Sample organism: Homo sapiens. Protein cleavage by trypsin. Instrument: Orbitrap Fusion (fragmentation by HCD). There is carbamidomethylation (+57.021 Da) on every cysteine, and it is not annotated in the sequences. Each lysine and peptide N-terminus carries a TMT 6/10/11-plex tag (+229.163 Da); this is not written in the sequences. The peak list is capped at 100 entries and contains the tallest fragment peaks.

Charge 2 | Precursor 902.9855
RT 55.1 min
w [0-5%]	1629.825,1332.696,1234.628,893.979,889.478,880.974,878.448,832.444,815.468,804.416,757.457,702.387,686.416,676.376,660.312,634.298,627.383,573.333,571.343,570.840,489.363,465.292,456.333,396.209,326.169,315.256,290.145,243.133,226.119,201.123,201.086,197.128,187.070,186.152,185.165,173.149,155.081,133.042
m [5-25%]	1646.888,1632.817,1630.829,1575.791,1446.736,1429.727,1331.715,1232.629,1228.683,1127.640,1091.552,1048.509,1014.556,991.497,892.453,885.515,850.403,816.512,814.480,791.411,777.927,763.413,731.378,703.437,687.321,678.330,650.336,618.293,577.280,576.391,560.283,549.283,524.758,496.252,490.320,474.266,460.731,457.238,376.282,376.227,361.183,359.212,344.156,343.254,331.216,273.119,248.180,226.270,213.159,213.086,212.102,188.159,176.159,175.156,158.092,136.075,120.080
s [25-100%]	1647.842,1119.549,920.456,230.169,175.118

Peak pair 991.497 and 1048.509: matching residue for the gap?
gap=57.012; residue=glycine (G); residue mass=57.021

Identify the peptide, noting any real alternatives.
1) EW[Dioxidation]TLEAGALVLADR 0.90

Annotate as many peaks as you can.
175.118 is y1 | 230.169 is tag ion | 1119.549 is b8 | 920.456 is b5 | 885.515 is y9 | 1429.727 is y13-NH3 | 1232.629 is b9 | 1048.509 is b7 | 359.212 is b1 | 791.411 is b4 | 577.280 is b2 | 331.216 is a1 | 678.330 is b3 | 1014.556 is y10 | 1127.640 is y11 | 158.092 is y1-NH3 | 1228.683 is y12 | 650.336 is a3 | 991.497 is b6 | 1630.829 is b13 | 273.119 is y2-NH3 | 814.480 is y8 | 474.266 is y4 | 549.283 is a2 | 1331.715 is b10 | 344.156 is y3-NH3 | 1446.736 is y13 | 1091.552 is a8 | 892.453 is a5 | 763.413 is a4 | 457.238 is y4-NH3 | 361.183 is y3 | 213.159 is internal-LV | 893.979 is p-H2O++ | 686.416 is y6 | 290.145 is y2 | 573.333 is y5 | 185.165 is internal-LV-CO | 201.086 is internal-EA | 757.457 is y7 | 243.133 is internal-LE | 187.070 is internal-AD | 660.312 is b3-H2O

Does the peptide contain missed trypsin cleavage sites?
No missed cleavages.

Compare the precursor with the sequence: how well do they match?
Calculated m/z: 902.9858; error: -0.3 ppm.